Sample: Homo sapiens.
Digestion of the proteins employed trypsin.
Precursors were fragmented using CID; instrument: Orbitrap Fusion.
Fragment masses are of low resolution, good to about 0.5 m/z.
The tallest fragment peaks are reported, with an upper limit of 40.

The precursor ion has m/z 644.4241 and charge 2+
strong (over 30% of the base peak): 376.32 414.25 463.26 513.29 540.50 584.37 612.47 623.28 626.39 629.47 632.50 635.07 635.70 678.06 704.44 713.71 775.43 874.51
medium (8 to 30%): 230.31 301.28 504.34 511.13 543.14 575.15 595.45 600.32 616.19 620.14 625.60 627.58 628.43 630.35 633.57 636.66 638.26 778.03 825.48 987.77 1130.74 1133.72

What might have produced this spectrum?
(tmt)-AIVAAK(ac)SK(tmt) (near certain)

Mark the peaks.
376.32  y1
463.26  y2
704.44  y4
775.43  y5
874.51  y6
987.77  y7
301.28  b1
414.25  b2
513.29  b3
584.37  b4
825.48  b6
635.07  precursor-H2O^2